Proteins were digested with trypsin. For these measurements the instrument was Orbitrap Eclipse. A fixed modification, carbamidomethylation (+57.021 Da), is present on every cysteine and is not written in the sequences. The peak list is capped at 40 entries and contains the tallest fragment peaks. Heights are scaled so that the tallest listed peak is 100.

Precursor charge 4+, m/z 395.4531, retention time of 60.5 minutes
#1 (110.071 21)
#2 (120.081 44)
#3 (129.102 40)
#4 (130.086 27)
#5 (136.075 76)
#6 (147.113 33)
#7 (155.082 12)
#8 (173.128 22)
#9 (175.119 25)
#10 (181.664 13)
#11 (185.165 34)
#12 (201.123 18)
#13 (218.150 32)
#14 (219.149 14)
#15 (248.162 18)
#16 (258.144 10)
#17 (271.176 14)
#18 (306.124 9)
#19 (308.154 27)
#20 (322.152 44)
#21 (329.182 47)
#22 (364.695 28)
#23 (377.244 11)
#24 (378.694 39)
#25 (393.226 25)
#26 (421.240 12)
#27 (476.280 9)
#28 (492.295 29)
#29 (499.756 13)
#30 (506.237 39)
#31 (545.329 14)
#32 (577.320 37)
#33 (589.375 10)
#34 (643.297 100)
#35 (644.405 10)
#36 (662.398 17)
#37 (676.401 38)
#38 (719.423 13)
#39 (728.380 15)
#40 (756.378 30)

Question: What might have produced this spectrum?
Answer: YRADHLIEAYEAK
ID confidence: 0.99

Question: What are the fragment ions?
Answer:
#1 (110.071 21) Imm-H
#2 (120.081 44) n/a
#3 (129.102 40) y1-H2O
#4 (130.086 27) y1-NH3
#5 (136.075 76) Imm-Y
#6 (147.113 33) y1
#7 (155.082 12) n/a
#8 (173.128 22) n/a
#9 (175.119 25) n/a
#10 (181.664 13) n/a
#11 (185.165 34) n/a
#12 (201.123 18) y2-NH3
#13 (218.150 32) y2
#14 (219.149 14) n/a
#15 (248.162 18) n/a
#16 (258.144 10) n/a
#17 (271.176 14) n/a
#18 (306.124 9) n/a
#19 (308.154 27) n/a
#20 (322.152 44) b5(2+)
#21 (329.182 47) y3-H2O
#22 (364.695 28) n/a
#23 (377.244 11) n/a
#24 (378.694 39) b6(2+)
#25 (393.226 25) n/a
#26 (421.240 12) n/a
#27 (476.280 9) n/a
#28 (492.295 29) n/a
#29 (499.756 13) b8(2+)
#30 (506.237 39) b4
#31 (545.329 14) n/a
#32 (577.320 37) n/a
#33 (589.375 10) n/a
#34 (643.297 100) b5
#35 (644.405 10) n/a
#36 (662.398 17) n/a
#37 (676.401 38) n/a
#38 (719.423 13) n/a
#39 (728.380 15) a6
#40 (756.378 30) b6

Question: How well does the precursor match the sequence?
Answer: The m/z calculates to 395.4532, so the error is -0.3 ppm.

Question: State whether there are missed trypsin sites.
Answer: Uncut after R2; total 1.